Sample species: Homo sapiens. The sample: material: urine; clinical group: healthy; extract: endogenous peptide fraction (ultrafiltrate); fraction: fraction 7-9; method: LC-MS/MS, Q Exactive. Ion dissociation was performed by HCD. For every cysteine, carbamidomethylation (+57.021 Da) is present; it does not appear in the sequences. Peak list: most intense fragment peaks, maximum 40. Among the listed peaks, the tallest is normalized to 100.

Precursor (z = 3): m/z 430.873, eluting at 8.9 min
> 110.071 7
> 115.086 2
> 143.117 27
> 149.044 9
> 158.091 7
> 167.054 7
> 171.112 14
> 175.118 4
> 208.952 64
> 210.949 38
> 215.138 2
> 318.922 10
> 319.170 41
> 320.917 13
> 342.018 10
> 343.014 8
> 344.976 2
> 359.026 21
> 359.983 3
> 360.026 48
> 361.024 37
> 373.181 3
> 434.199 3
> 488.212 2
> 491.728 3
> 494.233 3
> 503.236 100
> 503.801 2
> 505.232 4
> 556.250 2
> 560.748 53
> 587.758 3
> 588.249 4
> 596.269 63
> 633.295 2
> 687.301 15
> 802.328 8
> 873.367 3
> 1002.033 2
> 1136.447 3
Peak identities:
175.118,y1
319.170,y3
434.199,y4
505.232,y5
633.295,y6
503.236,y9²⁺
560.748,y10²⁺
596.269,y11²⁺
171.112,b2
158.091,y1-NH3
488.212,y5-NH3
494.233,y9-H2O²⁺
587.758,y11-NH3²⁺
143.117,a2
373.181,internal-DTR
Suggested sequence: VADTRDQADGSR (near certain)
Mods: none
Molecular formula: C49H83N19O22
Theoretical neutral mass: 1289.5960 Da
Share of listed intensity explained: 50%
Bonds covered: 8 of 11
From protein: Polymeric immunoglobulin receptor (PIGR, P01833)
Protein positions: 611-622
Measured neutral mass: 1289.597 Da